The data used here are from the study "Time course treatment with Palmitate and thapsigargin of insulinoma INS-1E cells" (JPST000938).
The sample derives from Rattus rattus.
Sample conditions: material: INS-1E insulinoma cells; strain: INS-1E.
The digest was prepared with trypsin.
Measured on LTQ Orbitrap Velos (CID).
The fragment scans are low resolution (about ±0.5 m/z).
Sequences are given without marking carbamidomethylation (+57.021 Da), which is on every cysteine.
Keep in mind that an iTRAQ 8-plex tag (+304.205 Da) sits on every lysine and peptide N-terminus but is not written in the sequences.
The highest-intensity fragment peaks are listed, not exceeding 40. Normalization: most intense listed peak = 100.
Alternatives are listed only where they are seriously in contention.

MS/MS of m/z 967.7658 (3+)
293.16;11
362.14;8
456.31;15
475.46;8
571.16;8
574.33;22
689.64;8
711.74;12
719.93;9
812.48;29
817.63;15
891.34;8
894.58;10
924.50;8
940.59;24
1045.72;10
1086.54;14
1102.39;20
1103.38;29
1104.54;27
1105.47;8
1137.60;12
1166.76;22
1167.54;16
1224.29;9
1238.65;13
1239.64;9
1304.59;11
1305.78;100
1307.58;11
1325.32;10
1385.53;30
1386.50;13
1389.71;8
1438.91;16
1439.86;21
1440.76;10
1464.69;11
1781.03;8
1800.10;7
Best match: GIVDQCCTSICSLYQLENYCN - very strong
Theoretical neutral mass: 2900.2756 Da; Precursor error: -0.0 ppm; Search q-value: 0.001; Measured neutral mass: 2900.276 Da
Peaks accounted for:
293.16;11 y2
362.14;8 b1
456.31;15 y3
475.46;8 b2
571.16;8 unassigned
574.33;22 b3
689.64;8 b4
711.74;12 unassigned
719.93;9 b10^2+
812.48;29 y6
817.63;15 b5
891.34;8 b13-H2O^2+
894.58;10 unassigned
924.50;8 unassigned
940.59;24 y7
1045.72;10 b15^2+
1086.54;14 y8-NH3
1102.39;20 b16^2+
1103.38;29 y8
1104.54;27 unassigned
1105.47;8 unassigned
1137.60;12 b7
1166.76;22 b17^2+
1167.54;16 unassigned
1224.29;9 unassigned
1238.65;13 b8
1239.64;9 b8 iso1
1304.59;11 unassigned
1305.78;100 unassigned
1307.58;11 b9-H2O
1325.32;10 unassigned
1385.53;30 b20^2+
1386.50;13 unassigned
1389.71;8 unassigned
1438.91;16 b10
1439.86;21 unassigned
1440.76;10 unassigned
1464.69;11 unassigned
1781.03;8 b13-H2O
1800.10;7 unassigned